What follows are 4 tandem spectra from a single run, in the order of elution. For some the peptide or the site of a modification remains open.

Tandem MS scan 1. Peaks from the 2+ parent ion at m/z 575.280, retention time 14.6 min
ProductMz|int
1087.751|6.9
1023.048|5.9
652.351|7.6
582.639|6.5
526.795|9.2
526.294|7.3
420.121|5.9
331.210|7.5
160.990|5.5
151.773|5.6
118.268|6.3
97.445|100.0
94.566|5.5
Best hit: EVHEELHEK, about even
Explained peaks: y4 526.294

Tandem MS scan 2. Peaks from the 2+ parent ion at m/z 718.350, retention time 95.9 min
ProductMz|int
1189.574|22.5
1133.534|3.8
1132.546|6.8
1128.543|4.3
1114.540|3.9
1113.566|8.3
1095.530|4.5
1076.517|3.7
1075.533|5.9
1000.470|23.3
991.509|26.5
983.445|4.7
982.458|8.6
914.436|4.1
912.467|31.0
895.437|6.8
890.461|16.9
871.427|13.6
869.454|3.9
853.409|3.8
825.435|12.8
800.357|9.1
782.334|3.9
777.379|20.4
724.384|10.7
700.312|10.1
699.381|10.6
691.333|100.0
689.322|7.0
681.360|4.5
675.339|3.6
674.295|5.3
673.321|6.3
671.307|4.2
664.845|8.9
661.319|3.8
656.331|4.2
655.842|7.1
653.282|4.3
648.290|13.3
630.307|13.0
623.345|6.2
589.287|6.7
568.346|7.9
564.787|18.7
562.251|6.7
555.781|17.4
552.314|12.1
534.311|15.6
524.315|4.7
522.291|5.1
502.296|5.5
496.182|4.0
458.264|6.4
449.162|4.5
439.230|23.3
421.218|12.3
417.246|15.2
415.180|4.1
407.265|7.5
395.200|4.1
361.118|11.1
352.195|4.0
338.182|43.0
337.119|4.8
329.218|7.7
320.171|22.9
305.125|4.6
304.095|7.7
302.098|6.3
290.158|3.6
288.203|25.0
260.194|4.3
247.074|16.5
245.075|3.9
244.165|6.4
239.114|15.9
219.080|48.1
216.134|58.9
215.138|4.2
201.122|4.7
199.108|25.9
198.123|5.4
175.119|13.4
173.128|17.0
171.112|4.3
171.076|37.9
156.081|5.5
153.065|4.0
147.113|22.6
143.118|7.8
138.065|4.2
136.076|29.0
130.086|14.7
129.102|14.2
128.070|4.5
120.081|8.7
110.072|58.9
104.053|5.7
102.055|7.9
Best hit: TVKC[Carbamidomethyl]WLADTGER, less likely
Explained peaks: E immonium 102.055, a2 173.128, y1 175.119, b2 201.122, b3 329.218, b7-H2O 2+ 421.218, y6 648.290, b5 675.339, b9 1075.533, b10-H2O 1114.540, b10 1132.546
Likely interfering peptide: DMGGYSTTTDFIK/2 at m/z 718.32, with y1 147.113, b2 247.074, b3 304.095, b4 361.118, y3 407.265, y4 522.291, y6 724.384, y7 825.435, y8 912.467, y11 1189.574

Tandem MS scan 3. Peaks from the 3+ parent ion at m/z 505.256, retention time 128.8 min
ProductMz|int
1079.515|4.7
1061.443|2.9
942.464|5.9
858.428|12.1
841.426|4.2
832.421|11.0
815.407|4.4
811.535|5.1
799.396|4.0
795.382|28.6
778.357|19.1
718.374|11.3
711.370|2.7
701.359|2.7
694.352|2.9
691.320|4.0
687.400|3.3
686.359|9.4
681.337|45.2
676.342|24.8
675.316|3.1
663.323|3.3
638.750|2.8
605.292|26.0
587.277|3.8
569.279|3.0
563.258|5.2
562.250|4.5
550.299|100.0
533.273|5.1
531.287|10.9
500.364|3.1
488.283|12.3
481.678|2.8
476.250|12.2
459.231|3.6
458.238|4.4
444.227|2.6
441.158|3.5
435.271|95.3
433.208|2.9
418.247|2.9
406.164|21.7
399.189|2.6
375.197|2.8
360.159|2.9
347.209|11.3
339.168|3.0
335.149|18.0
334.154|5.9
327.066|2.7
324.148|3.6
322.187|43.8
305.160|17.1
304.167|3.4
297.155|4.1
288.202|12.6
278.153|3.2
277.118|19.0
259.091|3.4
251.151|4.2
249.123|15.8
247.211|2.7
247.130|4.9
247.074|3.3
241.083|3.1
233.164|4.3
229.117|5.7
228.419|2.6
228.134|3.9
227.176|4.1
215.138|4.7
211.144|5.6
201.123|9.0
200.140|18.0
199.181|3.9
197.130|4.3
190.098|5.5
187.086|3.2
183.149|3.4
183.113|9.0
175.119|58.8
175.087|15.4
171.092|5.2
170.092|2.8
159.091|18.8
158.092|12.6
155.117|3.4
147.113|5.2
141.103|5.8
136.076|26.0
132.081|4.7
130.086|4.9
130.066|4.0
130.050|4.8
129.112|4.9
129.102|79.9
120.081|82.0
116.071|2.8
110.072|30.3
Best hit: no reliable match

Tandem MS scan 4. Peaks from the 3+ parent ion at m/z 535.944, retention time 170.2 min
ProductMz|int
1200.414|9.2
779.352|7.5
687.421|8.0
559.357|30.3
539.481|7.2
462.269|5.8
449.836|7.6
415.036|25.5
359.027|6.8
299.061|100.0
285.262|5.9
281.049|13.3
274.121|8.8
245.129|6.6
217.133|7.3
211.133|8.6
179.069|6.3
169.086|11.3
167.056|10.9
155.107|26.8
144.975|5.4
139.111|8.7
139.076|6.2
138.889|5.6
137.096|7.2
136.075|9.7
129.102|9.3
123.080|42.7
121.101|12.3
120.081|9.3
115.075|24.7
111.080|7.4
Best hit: unassigned

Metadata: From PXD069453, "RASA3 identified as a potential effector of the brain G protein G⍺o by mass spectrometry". The biological source of the sample is Mus musculus. The sample: material: whole brain lysate immunoprecipitate; treatment: control IgG IP; extract: gel plug in-gel tryptic digest. The sample was digested using trypsin. Instrument: Q Exactive Plus, HCD.